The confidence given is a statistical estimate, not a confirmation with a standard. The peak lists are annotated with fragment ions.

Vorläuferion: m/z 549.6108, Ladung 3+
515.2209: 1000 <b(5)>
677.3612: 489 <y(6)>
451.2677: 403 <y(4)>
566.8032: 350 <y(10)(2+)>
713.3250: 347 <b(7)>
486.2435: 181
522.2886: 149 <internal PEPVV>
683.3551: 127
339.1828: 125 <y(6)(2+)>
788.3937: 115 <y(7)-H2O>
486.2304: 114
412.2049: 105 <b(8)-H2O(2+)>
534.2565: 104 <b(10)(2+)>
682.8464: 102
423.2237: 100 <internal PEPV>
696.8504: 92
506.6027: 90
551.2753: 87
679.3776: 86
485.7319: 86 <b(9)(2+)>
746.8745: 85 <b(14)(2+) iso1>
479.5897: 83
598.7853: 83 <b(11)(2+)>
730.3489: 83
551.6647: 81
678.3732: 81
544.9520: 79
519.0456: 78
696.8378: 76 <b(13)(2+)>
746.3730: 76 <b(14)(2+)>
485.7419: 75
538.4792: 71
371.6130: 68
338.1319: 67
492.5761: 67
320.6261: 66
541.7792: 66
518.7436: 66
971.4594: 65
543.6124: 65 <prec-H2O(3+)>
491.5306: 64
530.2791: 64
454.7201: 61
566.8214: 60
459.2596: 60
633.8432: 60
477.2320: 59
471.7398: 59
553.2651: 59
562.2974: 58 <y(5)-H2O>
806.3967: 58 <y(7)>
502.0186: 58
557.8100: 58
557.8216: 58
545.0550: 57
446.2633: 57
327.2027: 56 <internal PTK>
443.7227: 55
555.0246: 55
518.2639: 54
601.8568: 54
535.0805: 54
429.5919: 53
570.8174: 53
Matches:
1. ERGGDPTKEPEPVVH - 99%
Elemental formula: C70H111N21O25; Calculated monoisotopic mass: 1645.8060 Da; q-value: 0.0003; Protein: NADH dehydrogenase [ubiquinone] 1 beta subcomplex subunit 8, mitochondrial (Ndufb8, Q9D6J5); Taxon: Mus musculus; Precursor neutral mass: 1645.811 Da; Residues whose order the peaks leave open: E1-D5, P6-T7, P12-V13

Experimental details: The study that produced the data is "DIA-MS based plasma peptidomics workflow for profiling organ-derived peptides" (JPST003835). The biological material was derived from Mus musculus. Enzyme: none (no digestion step). The experiment used timsTOF HT as its mass spectrometer.